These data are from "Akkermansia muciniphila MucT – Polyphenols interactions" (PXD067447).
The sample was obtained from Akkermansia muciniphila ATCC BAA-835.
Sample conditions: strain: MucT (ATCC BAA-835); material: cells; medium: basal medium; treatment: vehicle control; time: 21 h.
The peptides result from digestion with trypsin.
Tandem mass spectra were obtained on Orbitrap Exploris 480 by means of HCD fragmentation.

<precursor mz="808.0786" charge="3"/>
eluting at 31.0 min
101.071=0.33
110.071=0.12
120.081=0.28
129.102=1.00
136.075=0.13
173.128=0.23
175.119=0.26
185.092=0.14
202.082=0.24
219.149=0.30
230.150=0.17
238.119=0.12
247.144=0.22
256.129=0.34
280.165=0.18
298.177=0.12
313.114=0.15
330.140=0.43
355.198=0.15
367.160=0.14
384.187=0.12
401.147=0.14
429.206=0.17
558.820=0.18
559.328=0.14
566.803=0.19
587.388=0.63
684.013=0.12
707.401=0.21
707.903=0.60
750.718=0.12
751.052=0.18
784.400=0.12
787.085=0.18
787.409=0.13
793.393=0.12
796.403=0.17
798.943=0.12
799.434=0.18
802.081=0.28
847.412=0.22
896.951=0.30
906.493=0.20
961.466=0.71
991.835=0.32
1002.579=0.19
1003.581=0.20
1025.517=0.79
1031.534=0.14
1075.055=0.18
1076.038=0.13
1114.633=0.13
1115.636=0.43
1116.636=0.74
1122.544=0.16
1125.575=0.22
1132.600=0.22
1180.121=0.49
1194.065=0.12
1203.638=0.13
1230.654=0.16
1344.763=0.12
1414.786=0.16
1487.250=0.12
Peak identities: y1 (175.119); y14^2 (847.412); y15^2 (896.951); y16^2 (961.466); y17^2 (1025.517); y18^2 (1075.055); y19^2 (1125.575); y19^3 (750.718); y20^3 (784.400); b3-H2O (256.129); b4-H2O (355.198); p-H2O^3 (802.081); imm(F) (120.081); y19^3 isotope (751.052)
Candidate sequences:
  ATTVKEVLNREEASFNETLDR	0.90
Modified residues: none
Chemical formula: C102H168N30O38
Taxon: Akkermansia muciniphila
Measured neutral mass: 2421.214 Da